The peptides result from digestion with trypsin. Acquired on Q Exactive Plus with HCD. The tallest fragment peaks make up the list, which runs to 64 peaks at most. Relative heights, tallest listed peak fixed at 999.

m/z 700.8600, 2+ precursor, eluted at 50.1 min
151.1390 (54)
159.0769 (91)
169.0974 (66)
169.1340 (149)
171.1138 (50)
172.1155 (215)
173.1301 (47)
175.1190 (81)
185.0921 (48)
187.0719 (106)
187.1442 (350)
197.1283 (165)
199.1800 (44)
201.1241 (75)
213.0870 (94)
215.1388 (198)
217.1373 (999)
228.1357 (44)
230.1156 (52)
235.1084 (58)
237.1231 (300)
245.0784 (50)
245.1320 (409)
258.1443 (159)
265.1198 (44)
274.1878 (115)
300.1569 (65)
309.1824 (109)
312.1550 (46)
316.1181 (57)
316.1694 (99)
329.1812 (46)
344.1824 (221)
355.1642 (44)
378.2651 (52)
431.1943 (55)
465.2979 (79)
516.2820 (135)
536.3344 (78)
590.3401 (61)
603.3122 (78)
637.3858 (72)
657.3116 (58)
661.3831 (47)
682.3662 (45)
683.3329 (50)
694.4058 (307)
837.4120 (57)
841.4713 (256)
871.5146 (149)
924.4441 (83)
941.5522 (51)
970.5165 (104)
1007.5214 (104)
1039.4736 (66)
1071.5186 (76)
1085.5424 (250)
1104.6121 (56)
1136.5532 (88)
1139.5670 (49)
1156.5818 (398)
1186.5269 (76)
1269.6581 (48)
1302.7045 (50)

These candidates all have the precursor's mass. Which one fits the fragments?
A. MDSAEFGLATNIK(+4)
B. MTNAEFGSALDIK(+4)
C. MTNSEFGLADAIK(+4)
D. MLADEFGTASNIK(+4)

Answer: D
Ion types: b and y; matched: 3 for A, 2 for B, 2 for C and 14 for D.

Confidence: high, 99%
Fragment assignments:
y1: 151.14
int(GT): 159.08
int(AD): 187.07
a2: 217.14
int(NI): 228.14
int(GTA): 230.12
int(DE): 245.08
b2: 245.13
int(LAD): 300.16
b3: 316.17
y3: 378.27
b4: 431.19
y4: 465.30
y5: 536.33
y6: 637.39
y7: 694.41
y8: 841.47
y9: 970.52
y10: 1085.54
y11: 1156.58
y12: 1269.66